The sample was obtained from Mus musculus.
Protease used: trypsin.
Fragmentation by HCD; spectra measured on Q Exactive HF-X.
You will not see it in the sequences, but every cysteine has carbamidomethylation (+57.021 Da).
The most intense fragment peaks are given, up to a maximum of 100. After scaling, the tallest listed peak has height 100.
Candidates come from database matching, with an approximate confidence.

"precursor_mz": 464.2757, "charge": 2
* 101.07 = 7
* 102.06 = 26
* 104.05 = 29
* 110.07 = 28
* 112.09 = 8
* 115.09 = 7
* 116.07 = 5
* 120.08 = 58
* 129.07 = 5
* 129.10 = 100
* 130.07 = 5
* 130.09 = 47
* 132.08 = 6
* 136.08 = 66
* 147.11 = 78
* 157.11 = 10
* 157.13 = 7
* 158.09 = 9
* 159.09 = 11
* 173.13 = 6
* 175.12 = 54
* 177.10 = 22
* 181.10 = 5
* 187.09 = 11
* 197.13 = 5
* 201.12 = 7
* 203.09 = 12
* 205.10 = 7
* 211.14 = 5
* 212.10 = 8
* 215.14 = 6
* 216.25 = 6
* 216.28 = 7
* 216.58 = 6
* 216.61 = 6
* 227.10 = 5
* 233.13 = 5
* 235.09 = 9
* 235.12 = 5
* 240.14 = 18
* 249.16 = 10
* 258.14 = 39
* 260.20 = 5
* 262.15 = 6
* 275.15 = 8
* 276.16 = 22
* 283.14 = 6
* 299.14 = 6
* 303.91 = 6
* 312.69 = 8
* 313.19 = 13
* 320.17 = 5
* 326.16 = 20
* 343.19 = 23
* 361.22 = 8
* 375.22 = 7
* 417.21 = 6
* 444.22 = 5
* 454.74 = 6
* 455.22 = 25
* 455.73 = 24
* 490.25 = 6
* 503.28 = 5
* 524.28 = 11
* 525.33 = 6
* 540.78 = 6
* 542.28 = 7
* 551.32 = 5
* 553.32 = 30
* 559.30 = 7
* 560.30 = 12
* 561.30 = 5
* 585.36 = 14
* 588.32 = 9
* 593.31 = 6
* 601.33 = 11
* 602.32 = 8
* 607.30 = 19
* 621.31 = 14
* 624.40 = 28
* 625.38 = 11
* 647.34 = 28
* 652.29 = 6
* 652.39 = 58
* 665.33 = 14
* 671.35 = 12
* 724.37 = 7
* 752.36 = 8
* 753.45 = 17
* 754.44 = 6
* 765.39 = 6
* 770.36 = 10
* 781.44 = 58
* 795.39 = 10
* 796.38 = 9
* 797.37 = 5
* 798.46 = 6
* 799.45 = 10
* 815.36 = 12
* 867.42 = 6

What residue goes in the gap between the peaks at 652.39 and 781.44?
Observed 129.05, residue mass 129.04, matched to glutamate (E).

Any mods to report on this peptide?
No modifications to list.

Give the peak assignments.
y1 +K	147.11
y2 +E	276.16
y3 +V	375.22
y5 +PL	585.36
b2 +WR	343.19
b4 +PL	553.32
b5 +V	652.39
b6 +E	781.44
y1-H2O	129.10
y1-NH3	130.09
y2-H2O	258.14
b2-NH3	326.16
a4	525.33
a5	624.40
immonium E	102.06
immonium R-NH3	112.09
immonium W	159.09

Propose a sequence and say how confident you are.
WRPLVEK
Probability: 95%

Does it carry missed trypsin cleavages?
No missed sites.